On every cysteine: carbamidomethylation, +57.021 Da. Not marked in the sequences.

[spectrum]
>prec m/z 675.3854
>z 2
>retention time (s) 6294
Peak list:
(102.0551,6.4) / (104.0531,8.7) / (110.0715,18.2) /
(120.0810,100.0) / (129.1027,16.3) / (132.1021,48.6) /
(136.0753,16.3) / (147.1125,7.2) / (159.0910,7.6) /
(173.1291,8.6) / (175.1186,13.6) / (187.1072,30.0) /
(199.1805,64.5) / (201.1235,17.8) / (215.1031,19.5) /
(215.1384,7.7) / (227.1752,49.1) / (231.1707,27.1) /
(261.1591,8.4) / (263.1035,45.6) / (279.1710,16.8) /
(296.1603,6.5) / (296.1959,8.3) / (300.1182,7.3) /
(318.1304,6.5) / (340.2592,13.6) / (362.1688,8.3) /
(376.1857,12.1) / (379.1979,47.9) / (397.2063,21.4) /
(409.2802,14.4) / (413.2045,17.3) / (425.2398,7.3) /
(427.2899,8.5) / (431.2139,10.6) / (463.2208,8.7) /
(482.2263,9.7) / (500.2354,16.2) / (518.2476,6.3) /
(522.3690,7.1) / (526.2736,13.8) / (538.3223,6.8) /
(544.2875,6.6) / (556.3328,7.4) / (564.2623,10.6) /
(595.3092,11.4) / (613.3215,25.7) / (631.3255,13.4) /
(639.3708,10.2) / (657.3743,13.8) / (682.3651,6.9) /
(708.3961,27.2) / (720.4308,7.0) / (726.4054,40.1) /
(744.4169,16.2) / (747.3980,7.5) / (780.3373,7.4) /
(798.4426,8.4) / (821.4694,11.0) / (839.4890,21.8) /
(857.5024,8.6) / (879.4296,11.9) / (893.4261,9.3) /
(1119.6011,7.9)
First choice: LILSETSIFDVL
Conf.: 99%
Backbone bonds with an ion: 9 of 11
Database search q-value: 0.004
Protein match: Acetyl-CoA carboxylase 1 (ACACA, Q13085)
Observed mass: 1348.756 Da
Peptide ends: one end was not made by the enzyme
Order not shown by the fragments: F9-D10
Peak labels: F immonium 120.0810, a2 199.1805, b2 227.1752, y1 132.1021, int. FD 263.1035, b7-H2O 726.4054, int. DV-CO 187.1072, y2 231.1707, b8-H2O 839.4890, int. DV 215.1031, int. LS 201.1235, b7 744.4169, b4-H2O 409.2802, b6 657.3743, b3 340.2592, int. IFD 376.1857, int. LSET 431.2139, b6-H2O 639.3708, int. SIFD 463.2208, int. LS-CO 173.1291, b8 857.5024, b4 427.2899, int. IF 261.1591, int. FDV 362.1688, b10 1119.6011, b5 556.3328, int. SET-H2O 300.1182, b5-H2O 538.3223, int. SET 318.1304, E immonium 102.0551

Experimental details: The sample material stems from Homo sapiens. Experimental condition: material: cells; extract: anti-Flag immunoprecipitation. Digestion enzyme: trypsin. Precursors were fragmented using HCD; instrument: Q Exactive HF.